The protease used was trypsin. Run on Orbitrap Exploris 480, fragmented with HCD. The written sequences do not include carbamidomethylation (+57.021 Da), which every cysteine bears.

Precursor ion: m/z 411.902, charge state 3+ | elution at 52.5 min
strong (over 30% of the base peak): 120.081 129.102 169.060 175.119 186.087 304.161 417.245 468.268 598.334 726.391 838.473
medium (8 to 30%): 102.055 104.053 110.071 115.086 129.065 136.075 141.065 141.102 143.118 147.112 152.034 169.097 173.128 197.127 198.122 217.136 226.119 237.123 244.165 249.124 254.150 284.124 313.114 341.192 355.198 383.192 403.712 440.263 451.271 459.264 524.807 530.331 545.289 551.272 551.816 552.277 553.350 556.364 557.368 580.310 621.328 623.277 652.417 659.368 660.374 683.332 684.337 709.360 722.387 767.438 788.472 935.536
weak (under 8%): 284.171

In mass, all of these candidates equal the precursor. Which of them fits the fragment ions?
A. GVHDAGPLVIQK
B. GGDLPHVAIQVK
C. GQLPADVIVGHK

The answer is C, GQLPADVIVGHK.

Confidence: very high
Fragment annotation:
* 468.27 = y9^2
* 186.09 = b2
* 129.10 = y1-H2O
* 169.06 = b2-NH3
* 838.47 = y8
* 767.44 = y7
* 440.26 = y4
* 284.12 = PAD internal
* 553.35 = y5
* 341.19 = y3
* 147.11 = y1
* 524.81 = y10^2
* 383.19 = PADV internal
* 110.07 = immonium H
* 652.42 = y6
* 935.54 = y9
* 459.26 = y9-H2O^2
* 284.17 = y2